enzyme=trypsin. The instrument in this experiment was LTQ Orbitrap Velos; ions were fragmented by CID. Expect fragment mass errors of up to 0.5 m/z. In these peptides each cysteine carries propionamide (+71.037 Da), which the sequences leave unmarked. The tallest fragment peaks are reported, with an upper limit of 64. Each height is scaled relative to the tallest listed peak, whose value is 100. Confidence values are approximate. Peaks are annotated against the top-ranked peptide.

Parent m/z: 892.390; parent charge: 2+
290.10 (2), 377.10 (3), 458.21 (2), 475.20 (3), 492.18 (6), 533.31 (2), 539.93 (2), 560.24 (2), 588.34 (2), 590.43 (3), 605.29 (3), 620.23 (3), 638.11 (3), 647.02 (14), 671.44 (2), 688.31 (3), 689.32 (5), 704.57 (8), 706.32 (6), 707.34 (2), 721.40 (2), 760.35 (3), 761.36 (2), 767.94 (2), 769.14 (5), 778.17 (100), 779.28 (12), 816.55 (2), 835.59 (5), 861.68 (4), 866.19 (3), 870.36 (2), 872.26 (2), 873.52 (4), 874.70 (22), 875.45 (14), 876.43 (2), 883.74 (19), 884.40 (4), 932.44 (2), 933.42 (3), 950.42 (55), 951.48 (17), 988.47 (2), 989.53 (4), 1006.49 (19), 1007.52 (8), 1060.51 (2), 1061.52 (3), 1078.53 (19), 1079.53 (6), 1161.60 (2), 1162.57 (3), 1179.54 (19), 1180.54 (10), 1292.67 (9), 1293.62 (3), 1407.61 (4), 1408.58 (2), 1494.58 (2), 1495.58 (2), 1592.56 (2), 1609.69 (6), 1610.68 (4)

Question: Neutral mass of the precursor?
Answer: 1782.765 Da. Working: subtract the proton mass 1.00728 from the m/z, then multiply by 2.

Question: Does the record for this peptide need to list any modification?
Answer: Nope.

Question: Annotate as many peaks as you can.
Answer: 290.10 = y2 | 533.31 = y4 | 620.23 = y5 | 721.40 = y6 | 950.42 = y9 | 1078.53 = y10 | 1179.54 = y11 | 590.43 = y11^2 | 1292.67 = y12 | 647.02 = y12^2 | 1407.61 = y13 | 704.57 = y13^2 | 835.59 = y15^2 | 377.10 = b3 | 492.18 = b4 | 605.29 = b5 | 706.32 = b6 | 1006.49 = b9 | 1494.58 = b14 | 1609.69 = b15 | 760.35 = y7-H2O | 875.45 = y8-H2O | 932.44 = y9-H2O | 933.42 = y9-NH3 | 1060.51 = y10-H2O | 1061.52 = y10-NH3 | 1161.60 = y11-H2O | 1162.57 = y11-NH3 | 475.20 = b4-NH3 | 588.34 = b5-NH3 | 688.31 = b6-H2O | 689.32 = b6-NH3 | 873.52 = b8-H2O | 988.47 = b9-H2O | 989.53 = b9-NH3 | 1592.56 = b15-NH3 | 778.17 = y14^2 or y7 | 883.74 = p-H2O^2 | 707.34 = b6 M+1 | 951.48 = y9 M+1 | 1007.52 = b9 M+1 | 1079.53 = y10 M+1 | 1180.54 = y11 M+1 | 1293.62 = y12 M+1 | 1408.58 = y13 M+1 | 1495.58 = b14 M+1 | 1610.68 = b15 M+1

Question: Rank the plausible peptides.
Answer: NDFDLTKGDGTSNEDR
Reliability: firm, 99%

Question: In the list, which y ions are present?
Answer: y2, y4, y5, y6, y9, y10, y11, y12, y13 and y15.